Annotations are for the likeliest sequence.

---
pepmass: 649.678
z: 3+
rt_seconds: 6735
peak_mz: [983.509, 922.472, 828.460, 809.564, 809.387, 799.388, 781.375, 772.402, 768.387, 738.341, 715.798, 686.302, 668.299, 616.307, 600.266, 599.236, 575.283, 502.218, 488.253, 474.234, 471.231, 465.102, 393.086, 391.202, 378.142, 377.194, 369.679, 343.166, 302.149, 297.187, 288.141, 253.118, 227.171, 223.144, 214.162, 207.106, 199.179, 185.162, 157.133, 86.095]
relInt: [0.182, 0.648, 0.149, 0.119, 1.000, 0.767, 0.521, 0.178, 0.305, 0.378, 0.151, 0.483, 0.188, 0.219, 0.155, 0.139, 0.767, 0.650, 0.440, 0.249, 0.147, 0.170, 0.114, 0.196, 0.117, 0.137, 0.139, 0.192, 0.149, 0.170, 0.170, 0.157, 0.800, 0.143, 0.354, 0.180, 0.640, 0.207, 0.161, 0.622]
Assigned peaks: 488.253 is y4, 575.283 is y5, 288.141 is y5++, 738.341 is y6, 369.679 is y6++, 809.387 is y7, 922.472 is y8, 227.171 is b2, 471.231 is y4-NH3, 199.179 is a2, 302.149 is internal PGF, 86.095 is imm. L/I
Peptide candidates:
1) LLPGFEAPSILAYSAQNR (confidence 0.90)
PTMs: none
Chemical formula: C89H139N23O26
Monoisotopic mass: 1946.0262 Da
Share of listed intensity explained: 47%
Bonds covered: 6 of 17
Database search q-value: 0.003
Neutral mass: 1946.012 Da
Stretches of unproven order: P3-I10, A15-R18

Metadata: The sample: organism: Leptospira biflexa; strain: serovar Patoc strain Patoc 1 (Paris); fraction: gel section 4. For digestion, trypsin was used. Mass spectrometer used: Q Exactive.